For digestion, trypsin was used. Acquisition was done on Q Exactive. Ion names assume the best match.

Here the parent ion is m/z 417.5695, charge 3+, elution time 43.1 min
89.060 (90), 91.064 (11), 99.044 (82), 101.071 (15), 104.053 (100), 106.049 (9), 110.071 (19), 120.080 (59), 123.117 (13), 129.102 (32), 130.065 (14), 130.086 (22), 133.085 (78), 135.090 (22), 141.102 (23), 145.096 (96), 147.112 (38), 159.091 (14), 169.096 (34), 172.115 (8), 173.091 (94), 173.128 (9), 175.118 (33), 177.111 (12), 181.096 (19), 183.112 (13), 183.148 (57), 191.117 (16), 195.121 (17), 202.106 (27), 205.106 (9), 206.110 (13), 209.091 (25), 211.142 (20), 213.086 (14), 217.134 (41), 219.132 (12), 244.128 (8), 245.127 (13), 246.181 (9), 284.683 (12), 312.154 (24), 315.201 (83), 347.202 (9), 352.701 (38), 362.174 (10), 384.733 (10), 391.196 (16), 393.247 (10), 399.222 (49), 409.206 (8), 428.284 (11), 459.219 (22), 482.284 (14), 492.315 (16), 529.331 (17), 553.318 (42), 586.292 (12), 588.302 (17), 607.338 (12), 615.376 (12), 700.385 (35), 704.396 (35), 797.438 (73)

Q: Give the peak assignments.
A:
175.118: y1
482.284: y4
553.318: y5
700.385: y6
797.438: y7
399.222: y7^2
173.091: b2
244.128: b3
145.096: a2
110.071: imm H
120.080: imm F

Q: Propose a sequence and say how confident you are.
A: {"TAAPLPFAGHIR": "99%"}